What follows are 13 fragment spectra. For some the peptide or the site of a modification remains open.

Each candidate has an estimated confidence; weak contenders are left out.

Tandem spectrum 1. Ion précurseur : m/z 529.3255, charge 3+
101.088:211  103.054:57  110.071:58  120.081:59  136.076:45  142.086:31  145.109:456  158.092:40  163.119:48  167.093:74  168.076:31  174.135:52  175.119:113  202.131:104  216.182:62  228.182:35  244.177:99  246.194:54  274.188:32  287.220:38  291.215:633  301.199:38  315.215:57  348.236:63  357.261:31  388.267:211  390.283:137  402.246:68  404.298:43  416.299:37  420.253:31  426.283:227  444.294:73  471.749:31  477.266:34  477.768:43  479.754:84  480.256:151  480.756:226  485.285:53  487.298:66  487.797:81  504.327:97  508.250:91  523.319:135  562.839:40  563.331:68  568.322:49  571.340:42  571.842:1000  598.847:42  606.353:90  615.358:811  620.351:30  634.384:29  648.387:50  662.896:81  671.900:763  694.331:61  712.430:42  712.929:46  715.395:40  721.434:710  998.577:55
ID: (itraq4)-VLSPAD(-h2o)K(itraq4)TNVK(itraq4)
Probability correct: 0.75
Alternatives: (itraq4)-VLSPADK(itraq4)T(-h2o)NVK(itraq4) (0.10)
Neutral mass: 1584.955 Da
Matched peaks, taking the likeliest candidate: 291.215 [y1 +K(itraq4)]; 390.283 [y2 +V]; 504.327 [y3 +N]; 487.797 [y6 2+ +D(-h2o)K(itraq4)T]; 523.319 [y7 2+ +A]; 571.842 [y8 2+ +P]; 615.358 [y9 2+ +S]; 671.900 [y10 2+ +L]; 244.177 [b1 +(itraq4)-V]; 357.261 [b2 +L]; 444.294 [b3 +S]; 598.847 [b9 2+]; 648.387 [b10 2+ +V]; 274.188 [y1-NH3]; 487.298 [y3-NH3]; 562.839 [y8-H2O 2+]; 563.331 [y8-NH3 2+]; 606.353 [y9-H2O 2+]; 662.896 [y10-H2O 2+]; 426.283 [b3-H2O]; 216.182 [a1]; 416.299 [a3]; 145.109 [whole tag]

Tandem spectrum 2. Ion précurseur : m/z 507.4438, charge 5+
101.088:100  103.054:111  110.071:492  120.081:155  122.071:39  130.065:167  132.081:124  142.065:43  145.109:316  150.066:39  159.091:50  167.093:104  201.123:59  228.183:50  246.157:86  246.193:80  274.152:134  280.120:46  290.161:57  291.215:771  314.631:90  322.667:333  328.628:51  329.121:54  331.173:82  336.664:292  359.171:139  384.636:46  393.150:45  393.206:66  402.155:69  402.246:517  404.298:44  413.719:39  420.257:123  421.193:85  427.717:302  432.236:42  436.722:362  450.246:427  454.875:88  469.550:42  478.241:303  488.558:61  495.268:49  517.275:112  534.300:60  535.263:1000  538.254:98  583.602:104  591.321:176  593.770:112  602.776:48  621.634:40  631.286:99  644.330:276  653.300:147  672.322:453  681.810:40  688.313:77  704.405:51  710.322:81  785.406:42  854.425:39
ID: (itraq4)-EGFGHLSPTGTTEFWLGNEK(itraq4) plus a calcium ion in place of two protons (+37.947 Da), site not determined
Probability correct: 0.90
Neutral mass: 2532.183 Da
Matched peaks: 291.215 [y1 +K(itraq4)]; 420.257 [y2 +E]; 534.300 [y3 +N]; 591.321 [y4 +G]; 704.405 [y5 +L]; 602.776 [y8 2+ +E(ca)FW]; 653.300 [y9 2+ +T]; 274.152 [b1 +(itraq4)-E]; 331.173 [b2 +G]; 478.241 [b3 +F]; 535.263 [b4 +G]; 672.322 [b5 +H]; 336.664 [b5 2+]; 785.406 [b6 +L]; 393.206 [b6 2+]; 436.722 [b7 2+ +S]; 402.246 [y2-H2O]; 517.275 [y3-NH3]; 593.770 [y8-H2O 2+]; 854.425 [b7-H2O]; 427.717 [b7-H2O 2+]; 246.157 [a1]; 450.246 [a3]; 644.330 [a5]; 201.123 [int(LS)]; 110.071 [imm. H]; 120.081 [imm. F]; 159.091 [imm. W]; 145.109 [whole tag]

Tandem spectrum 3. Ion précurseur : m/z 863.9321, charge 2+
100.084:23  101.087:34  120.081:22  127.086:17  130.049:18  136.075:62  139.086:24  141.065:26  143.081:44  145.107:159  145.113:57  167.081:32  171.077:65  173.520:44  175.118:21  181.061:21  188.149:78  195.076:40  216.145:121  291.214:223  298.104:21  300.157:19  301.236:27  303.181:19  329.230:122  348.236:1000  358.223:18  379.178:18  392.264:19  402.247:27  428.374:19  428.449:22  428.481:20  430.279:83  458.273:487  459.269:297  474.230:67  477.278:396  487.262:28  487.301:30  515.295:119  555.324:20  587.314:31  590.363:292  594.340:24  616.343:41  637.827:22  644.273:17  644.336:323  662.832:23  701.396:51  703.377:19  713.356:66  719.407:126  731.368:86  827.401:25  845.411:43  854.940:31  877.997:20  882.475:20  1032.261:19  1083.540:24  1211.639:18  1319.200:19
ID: (itraq4)-ALEE(cam)SNYELEGK(itraq4)
Probability correct: 0.60
Alternatives: (itraq4)-ALE(cam)ESNYELEGK(itraq4) (0.15); none of these (0.25)
Neutral mass: 1725.850 Da
Matched peaks, taking the likeliest candidate: 291.214 [y1 +K(itraq4)]; 348.236 [y2 +G]; 477.278 [y3 +E]; 590.363 [y4 +L]; 719.407 [y5 +E]; 882.475 [y6 +Y]; 1083.540 [y8 +SN]; 216.145 [b1 +(itraq4)-A]; 329.230 [b2 +L]; 458.273 [b3 +E]; 644.336 [b4 +E(cam)]; 731.368 [b5 +S]; 845.411 [b6 +N]; 459.269 [y3-H2O]; 701.396 [y5-H2O]; 713.356 [b5-H2O]; 827.401 [b6-H2O]; 188.149 [a1]; 301.236 [a2]; 430.279 [a3]; 616.343 [a4]; 703.377 [a5]; 854.940 [parent-H2O 2+]; 300.157 [int(LEG)]; 136.075 [imm. Y]

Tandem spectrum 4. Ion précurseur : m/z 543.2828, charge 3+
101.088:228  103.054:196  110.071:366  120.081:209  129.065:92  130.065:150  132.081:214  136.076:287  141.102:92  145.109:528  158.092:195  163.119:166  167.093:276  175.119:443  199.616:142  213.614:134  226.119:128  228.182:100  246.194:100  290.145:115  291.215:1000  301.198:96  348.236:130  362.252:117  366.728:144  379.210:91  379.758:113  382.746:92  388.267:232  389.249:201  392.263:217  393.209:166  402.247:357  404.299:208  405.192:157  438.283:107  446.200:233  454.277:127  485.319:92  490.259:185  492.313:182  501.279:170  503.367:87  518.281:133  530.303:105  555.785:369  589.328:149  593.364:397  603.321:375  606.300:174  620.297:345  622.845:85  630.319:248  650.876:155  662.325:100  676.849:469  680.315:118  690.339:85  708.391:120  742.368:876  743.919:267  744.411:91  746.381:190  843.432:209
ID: (itraq4)-MELE(-h2o)RPGGNEITR
Probability correct: 0.85
Alternatives: none of these (0.15)
Precursor error: -0.2 ppm | Neutral mass: 1626.827 Da | Order not fixed by the main ion series: M1-E2, E4-R5, G7-N9
Matched peaks: 175.119 [y1 +R]; 389.249 [y3 +IT]; 746.381 [y7]; 843.432 [y8 +P]; 405.192 [b2 +(itraq4)-ME]; 518.281 [b3 +L]; 393.209 [b5 2+ +E(-h2o)R]; 555.785 [b9 2+]; 620.297 [b10 2+ +E]; 676.849 [b11 2+ +I]; 158.092 [y1-NH3]; 603.321 [y11-H2O 2+]; 145.109 [whole tag]

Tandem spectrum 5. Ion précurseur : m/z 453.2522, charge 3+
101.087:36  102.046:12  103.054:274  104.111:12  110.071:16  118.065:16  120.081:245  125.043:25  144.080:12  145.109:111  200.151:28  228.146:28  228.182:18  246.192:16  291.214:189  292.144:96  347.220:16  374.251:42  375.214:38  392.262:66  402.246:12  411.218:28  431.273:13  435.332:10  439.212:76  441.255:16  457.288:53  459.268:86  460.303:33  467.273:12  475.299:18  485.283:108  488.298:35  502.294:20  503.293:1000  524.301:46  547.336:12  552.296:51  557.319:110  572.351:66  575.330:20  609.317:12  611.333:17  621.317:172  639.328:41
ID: (itraq4)-M(ox)FLSFPT(-h2o)TK(itraq4)
Probability correct: 0.65
Alternatives: (itraq4)-M(ox)FLSFPTT(-h2o)K(itraq4) (0.20)
Neutral mass: 1356.735 Da
Matched peaks, taking the likeliest candidate: 291.214 [y1 +K(itraq4)]; 392.262 [y2 +T]; 475.299 [y3 +T(-h2o)]; 572.351 [y4 +P]; 292.144 [b1 +(itraq4)-M(ox)]; 439.212 [b2 +F]; 552.296 [b3 +L]; 639.328 [b4 +S]; 374.251 [y2-H2O]; 457.288 [y3-H2O]; 375.214 [b2-CH4SO]; 488.298 [b3-CH4SO]; 575.330 [b4-CH4SO]; 621.317 [b4-H2O]; 411.218 [a2]; 524.301 [a3]; 611.333 [a4]; 120.081 [imm. F]; 145.109 [whole tag]

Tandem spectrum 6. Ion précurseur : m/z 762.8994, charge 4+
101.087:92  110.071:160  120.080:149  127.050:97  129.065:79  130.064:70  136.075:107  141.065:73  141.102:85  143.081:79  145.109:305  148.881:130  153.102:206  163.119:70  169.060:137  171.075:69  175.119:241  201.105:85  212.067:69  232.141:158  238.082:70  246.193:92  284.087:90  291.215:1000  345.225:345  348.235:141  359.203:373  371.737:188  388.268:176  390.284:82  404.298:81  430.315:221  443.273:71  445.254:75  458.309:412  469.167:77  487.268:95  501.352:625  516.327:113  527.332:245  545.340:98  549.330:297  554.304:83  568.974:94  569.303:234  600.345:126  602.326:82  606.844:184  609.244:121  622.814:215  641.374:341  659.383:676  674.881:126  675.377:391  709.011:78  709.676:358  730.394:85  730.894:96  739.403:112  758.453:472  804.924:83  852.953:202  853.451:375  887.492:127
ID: (itraq4)-SLLSNVEGDNAVPMQHN(deam)NRPTQPLK(itraq4)
Probability correct: 0.65
Alternatives: (itraq4)-SLLSNVEGDNAVPMQHNN(deam)RPTQPLK(itraq4) (0.20); (itraq4)-SLLSNVEGDNAVPMQHNNRPTQ(deam)PLK(itraq4) (0.05)
Neutral mass: 3047.568 Da
Matched peaks, taking the likeliest candidate: 291.215 [y1 +K(itraq4)]; 404.298 [y2 +L]; 501.352 [y3 +P]; 549.330 [y8 2+]; 606.844 [y9 2+ +N(deam)]; 675.377 [y10 2+ +H]; 739.403 [y11 2+ +Q]; 804.924 [y12 2+ +M]; 853.451 [y13 2+ +P]; 569.303 [y13 3+]; 602.326 [y14 3+ +V]; 232.141 [b1 +(itraq4)-S]; 345.225 [b2 +L]; 458.309 [b3 +L]; 545.340 [b4 +S]; 659.383 [b5 +N]; 758.453 [b6 +V]; 887.492 [b7 +E]; 730.394 [y11-H2O 2+]; 730.894 [y11-NH3 2+]; 527.332 [b4-H2O]; 641.374 [b5-H2O]; 430.315 [a3]; 609.244 [int(PMQHN(deam))]; 110.071 [imm. H]; 145.109 [whole tag]

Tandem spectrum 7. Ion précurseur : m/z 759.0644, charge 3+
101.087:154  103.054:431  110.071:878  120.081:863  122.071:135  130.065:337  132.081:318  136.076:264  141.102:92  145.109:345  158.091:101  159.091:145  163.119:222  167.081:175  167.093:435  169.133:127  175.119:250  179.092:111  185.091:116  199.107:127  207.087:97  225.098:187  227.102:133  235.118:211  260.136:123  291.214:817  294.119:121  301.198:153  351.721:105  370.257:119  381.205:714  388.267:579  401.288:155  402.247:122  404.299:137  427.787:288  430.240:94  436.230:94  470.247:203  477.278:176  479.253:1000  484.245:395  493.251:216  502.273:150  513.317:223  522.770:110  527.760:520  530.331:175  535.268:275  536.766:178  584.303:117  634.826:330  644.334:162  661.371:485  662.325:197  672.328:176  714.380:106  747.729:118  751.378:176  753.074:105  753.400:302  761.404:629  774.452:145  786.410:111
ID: (itraq4)-N(deam)NK(itraq4)DSHSLTTNIMEILR
Probability correct: 0.95
Precursor error: -7.4 ppm | Neutral mass: 2274.171 Da | Order not fixed by the main ion series: N2-D4, S5-H6, L8-N11
Matched peaks: 175.119 [y1 +R]; 401.288 [y3 +IL]; 530.331 [y4 +E]; 661.371 [y5 +M]; 774.452 [y6 +I]; 260.136 [b1 +(itraq4)-N(deam)]; 761.404 [b4 +NK(itraq4)D]; 381.205 [b4 2+]; 493.251 [b6 2+ +SH]; 536.766 [b7 2+ +S]; 751.378 [b11 2+]; 158.091 [y1-NH3]; 484.245 [b6-H2O 2+]; 527.760 [b7-H2O 2+]; 584.303 [b8-H2O 2+]; 634.826 [b9-H2O 2+]; 753.074 [parent-H2O 3+]; 753.400 [parent-NH3 3+]; 502.273 [int(NK(itraq4)D)]; 110.071 [imm. H]; 145.109 [whole tag]

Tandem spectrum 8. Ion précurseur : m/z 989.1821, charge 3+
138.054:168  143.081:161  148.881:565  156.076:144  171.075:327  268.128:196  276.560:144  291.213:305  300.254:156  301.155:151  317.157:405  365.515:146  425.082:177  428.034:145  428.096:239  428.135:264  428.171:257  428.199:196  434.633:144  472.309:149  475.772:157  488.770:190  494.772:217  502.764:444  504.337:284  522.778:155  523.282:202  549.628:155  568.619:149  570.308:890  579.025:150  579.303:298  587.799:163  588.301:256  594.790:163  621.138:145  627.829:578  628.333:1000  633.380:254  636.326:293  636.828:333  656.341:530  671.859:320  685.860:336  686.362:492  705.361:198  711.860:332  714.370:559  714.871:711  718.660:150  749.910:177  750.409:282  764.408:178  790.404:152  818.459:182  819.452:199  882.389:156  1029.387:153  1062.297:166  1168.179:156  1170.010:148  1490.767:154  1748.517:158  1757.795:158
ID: (itraq4)-GDTGAK(itraq4)GEP(ox)GPVGVQGPP(ox)GPAGEEGK(itraq4)R
Probability correct: 0.70
Alternatives: none of these (0.30)
Neutral mass: 2964.524 Da
Matched peaks: 504.337 [y3 +GK(itraq4)R]; 633.380 [y4 +E]; 522.778 [y9 2+]; 579.303 [y10 2+ +P(ox)]; 627.829 [y11 2+ +P]; 656.341 [y12 2+ +G]; 317.157 [b2 +(itraq4)-GD]; 818.459 [b6]; 502.764 [b8 2+ +GE]; 587.799 [b10 2+ +P(ox)G]; 636.326 [b11 2+ +P]; 685.860 [b12 2+ +V]; 714.370 [b13 2+ +G]; 711.860 [y13-NH3 2+]; 705.361 [b13-H2O 2+]; 268.128 [int(P(ox)GP)]; 523.282 [int(P(ox)GPVGV)]; 636.828 [b11 2+ isotope]; 686.362 [b12 2+ isotope]; 714.871 [b13 2+ isotope]

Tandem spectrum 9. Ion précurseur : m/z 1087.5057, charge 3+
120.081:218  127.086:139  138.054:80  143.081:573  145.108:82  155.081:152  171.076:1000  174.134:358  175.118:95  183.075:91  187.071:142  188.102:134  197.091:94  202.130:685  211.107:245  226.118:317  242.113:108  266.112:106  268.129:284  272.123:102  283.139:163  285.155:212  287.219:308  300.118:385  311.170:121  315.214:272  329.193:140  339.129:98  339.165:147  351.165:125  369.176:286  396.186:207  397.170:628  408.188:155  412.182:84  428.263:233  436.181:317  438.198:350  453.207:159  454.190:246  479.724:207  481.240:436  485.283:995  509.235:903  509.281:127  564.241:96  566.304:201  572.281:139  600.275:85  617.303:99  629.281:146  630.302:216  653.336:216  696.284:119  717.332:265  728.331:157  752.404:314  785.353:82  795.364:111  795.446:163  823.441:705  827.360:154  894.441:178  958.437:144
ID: (itraq4)-GLP(ox)GPP(ox)GAP(ox)GPQGFQGP(ox)PGEP(ox)GEP(ox)GASGPM(ox)GPR
Probability correct: 0.20
Alternatives: (itraq4)-GLP(ox)GP(ox)PGAP(ox)GPQGFQGPP(ox)GEP(ox)GEP(ox)GASGPM(ox)GPR (0.20); none of these (0.60)
Neutral mass: 3259.495 Da
Matched peaks, taking the likeliest candidate: 175.118 [y1 +R]; 329.193 [y3 +GP]; 630.302 [y6 +GPM(ox)]; 717.332 [y7 +S]; 958.437 [y10 +P(ox)GA]; 479.724 [y10 2+]; 629.281 [y13 2+ +P(ox)GE]; 827.360 [y17 2+]; 202.130 [b1 +(itraq4)-G]; 315.214 [b2 +L]; 428.263 [b3 +P(ox)]; 485.283 [b4 +G]; 752.404 [b7 +PP(ox)G]; 823.441 [b8 +A]; 509.281 [y5-CH4SO]; 566.304 [y6-CH4SO]; 653.336 [y7-CH4SO]; 894.441 [y10-CH4SO]; 564.241 [y12-NH3 2+]; 795.364 [y17-CH4SO 2+]; 174.134 [a1]; 287.219 [a2]; 795.446 [a8]; 242.113 [int(P(ox)GA)]; 268.129 [int(P(ox)GP)]; 283.139 [int(GPQ)]; 300.118 [int(GEP(ox))]; 339.165 [int(PP(ox)GA)]; 396.186 [int(P(ox)GPQ)]; 397.170 [int(P(ox)PGE)]; 412.182 [int(P(ox)GAP(ox)G)]; 438.198 [int(P(ox)GPP(ox)G)]; 453.207 [int(P(ox)GPQG)]; 454.190 [int(PGEP(ox)G)]; 509.235 [int(P(ox)GPP(ox)GA)]; 600.275 [int(P(ox)GPQGF)]; 120.081 [imm. F]; 145.108 [whole tag]

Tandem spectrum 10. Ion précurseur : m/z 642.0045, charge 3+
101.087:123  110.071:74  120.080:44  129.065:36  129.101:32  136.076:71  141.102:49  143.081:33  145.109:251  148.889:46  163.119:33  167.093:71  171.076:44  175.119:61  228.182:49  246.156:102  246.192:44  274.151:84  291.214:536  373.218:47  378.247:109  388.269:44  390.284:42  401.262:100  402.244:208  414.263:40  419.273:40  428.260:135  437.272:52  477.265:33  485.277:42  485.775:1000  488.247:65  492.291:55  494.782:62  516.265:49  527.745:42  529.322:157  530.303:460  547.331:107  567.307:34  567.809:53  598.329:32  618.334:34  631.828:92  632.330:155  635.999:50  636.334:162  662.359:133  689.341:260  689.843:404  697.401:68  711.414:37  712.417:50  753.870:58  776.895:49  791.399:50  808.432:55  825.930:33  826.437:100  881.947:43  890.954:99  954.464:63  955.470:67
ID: unassigned
Neutral mass: 1922.992 Da

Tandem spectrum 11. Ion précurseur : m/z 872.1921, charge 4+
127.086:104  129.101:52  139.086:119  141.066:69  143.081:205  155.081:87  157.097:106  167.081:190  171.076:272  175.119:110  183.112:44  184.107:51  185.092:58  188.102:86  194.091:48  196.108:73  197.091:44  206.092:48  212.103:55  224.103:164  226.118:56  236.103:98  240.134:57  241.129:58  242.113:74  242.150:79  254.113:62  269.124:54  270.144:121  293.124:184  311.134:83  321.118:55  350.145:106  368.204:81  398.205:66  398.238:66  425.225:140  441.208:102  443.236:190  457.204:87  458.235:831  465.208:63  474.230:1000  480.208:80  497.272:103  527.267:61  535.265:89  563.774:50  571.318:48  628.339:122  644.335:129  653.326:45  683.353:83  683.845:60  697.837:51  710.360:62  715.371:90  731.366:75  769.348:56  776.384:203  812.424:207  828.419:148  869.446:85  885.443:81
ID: (itraq4)-GPSGPP(ox)GPDGNK(itraq4)GEP(ox)GVVGAVGTAGPSGPSGLPGER
Probability correct: 0.20
Alternatives: (itraq4)-GPSGPP(ox)GPDGNK(itraq4)GEPGVVGAVGTAGPSGPSGLP(ox)GER (0.10); none of these (0.70)
Neutral mass: 3484.739 Da
Matched peaks, taking the likeliest candidate: 175.119 [y1 +R]; 458.235 [y4 +PGE]; 571.318 [y5 +L]; 628.339 [y6 +G]; 715.371 [y7 +S]; 812.424 [y8 +P]; 869.446 [y9 +G]; 527.267 [y11 2+ +PS]; 443.236 [b4]; 710.360 [b7 +PP(ox)G]; 683.353 [b12 2+]; 776.384 [b14 2+ +GE]; 441.208 [y4-NH3]; 398.205 [y8-NH3 2+]; 368.204 [b3-H2O]; 425.225 [b4-H2O]; 224.103 [int(PSG-H2O)]; 226.118 [int(AGP)]; 242.113 [int(PSG)]; 270.144 [int(P(ox)GV)]; 480.208 [int(PP(ox)GPD)]; 497.272 [int(P(ox)GVVGA)]

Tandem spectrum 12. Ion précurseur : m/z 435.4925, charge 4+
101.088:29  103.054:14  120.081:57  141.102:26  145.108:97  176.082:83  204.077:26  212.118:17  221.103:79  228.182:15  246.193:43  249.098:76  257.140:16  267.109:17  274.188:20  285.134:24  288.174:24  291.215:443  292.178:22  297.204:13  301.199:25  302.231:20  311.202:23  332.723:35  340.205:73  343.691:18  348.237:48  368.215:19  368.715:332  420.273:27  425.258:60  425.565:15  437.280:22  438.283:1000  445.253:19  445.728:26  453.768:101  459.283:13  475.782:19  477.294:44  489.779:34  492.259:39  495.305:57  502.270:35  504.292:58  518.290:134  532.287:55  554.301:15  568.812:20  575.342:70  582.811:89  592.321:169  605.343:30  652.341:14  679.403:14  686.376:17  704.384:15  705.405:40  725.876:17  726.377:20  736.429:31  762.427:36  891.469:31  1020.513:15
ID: (itraq4)-FK(itraq4)D(cam)LGEEHFK(itraq4)
Probability correct: 0.70
Alternatives: none of these (0.30)
Neutral mass: 1737.941 Da
Matched peaks: 291.215 [y1 +K(itraq4)]; 438.283 [y2 +F]; 575.342 [y3 +H]; 288.174 [y3 2+]; 704.384 [y4 +E]; 445.728 [y6 2+ +GE]; 502.270 [y7 2+ +L]; 292.178 [b1 +(itraq4)-F]; 736.429 [b3 +K(itraq4)D(cam)]; 368.715 [b3 2+]; 425.258 [b4 2+ +L]; 453.768 [b5 2+ +G]; 518.290 [b6 2+ +E]; 582.811 [b7 2+ +E]; 274.188 [y1-NH3]; 420.273 [y2-H2O]; 686.376 [y4-H2O]; 343.691 [y4-H2O 2+]; 445.253 [b5-NH3 2+]; 249.098 [int(EH-H2O)]; 257.140 [int(HF-CO)]; 267.109 [int(EH)]; 285.134 [int(HF)]; 120.081 [imm. F]; 145.108 [whole tag]

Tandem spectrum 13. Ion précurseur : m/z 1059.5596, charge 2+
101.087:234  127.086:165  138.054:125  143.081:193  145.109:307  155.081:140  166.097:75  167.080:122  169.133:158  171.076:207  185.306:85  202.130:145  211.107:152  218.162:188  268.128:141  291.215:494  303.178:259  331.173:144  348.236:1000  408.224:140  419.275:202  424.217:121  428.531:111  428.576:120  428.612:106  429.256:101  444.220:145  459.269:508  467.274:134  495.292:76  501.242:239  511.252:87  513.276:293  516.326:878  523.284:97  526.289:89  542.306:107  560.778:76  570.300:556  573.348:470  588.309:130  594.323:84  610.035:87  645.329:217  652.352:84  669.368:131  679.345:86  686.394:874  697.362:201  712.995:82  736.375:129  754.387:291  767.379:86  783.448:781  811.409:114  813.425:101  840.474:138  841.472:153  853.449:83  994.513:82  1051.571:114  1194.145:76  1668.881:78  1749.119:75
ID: (itraq4)-TGPP(ox)GPSGISGPP(ox)GPP(ox)GPAGK(itraq4)
Probability correct: 0.65
Alternatives: none of these (0.35)
Neutral mass: 2117.105 Da
Matched peaks: 291.215 [y1 +K(itraq4)]; 348.236 [y2 +G]; 419.275 [y3 +A]; 516.326 [y4 +P]; 573.348 [y5 +G]; 686.394 [y6 +P(ox)]; 783.448 [y7 +P]; 840.474 [y8 +G]; 303.178 [b2 +(itraq4)-TG]; 513.276 [b4 +PP(ox)]; 570.300 [b5 +G]; 754.387 [b7 +PS]; 811.409 [b8 +G]; 669.368 [y6-NH3]; 736.375 [b7-H2O]; 218.162 [a1]; 542.306 [a5]; 127.086 [int(GP-CO)]; 143.081 [int(P(ox)G-CO)]; 155.081 [int(GP)]; 171.076 [int(P(ox)G)]; 211.107 [int(PP(ox))]; 268.128 [int(GPP(ox))]; 145.109 [whole tag]

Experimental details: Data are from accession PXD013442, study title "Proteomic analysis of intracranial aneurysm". The material is from Homo sapiens. Enzyme used for proteolysis: trypsin. Which instrument and fragmentation? LTQ Orbitrap and HCD.